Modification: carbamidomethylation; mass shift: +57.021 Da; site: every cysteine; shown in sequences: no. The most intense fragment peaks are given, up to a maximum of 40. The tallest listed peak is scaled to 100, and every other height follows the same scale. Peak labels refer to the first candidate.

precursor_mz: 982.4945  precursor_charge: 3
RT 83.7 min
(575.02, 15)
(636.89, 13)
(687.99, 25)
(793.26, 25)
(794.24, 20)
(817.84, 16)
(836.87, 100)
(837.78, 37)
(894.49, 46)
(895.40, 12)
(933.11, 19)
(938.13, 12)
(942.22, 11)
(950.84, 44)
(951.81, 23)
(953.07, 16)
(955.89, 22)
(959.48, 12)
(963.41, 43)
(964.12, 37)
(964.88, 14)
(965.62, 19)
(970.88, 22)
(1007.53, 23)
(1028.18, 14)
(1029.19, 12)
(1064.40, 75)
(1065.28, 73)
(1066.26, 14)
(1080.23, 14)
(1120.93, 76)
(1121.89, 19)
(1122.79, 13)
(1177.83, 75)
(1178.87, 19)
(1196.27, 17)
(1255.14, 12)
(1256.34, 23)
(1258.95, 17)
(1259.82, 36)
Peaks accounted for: y15²⁺ = 793.26 | y16²⁺ +S = 836.87 | y17²⁺ +D = 894.49 | y18²⁺ +I = 950.84 | y20²⁺ +NL = 1064.40 | y21²⁺ +I = 1120.93 | y22²⁺ +L = 1177.83 | b23²⁺ or y23²⁺ = 1258.95
First choice: QGNEYLINLIDSPGHVDFSSEVTAALR (confidence 90%)
Molecular formula: C129H201N35O44 | Explained intensity: 40% | Bonds covered: 7 of 26 | Residues the ladder does not order: Q1-Y5, N8-L9, P13-R27

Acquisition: The digestion used trypsin. Fragmentation by CID. Fragment tolerance: 0.5 m/z.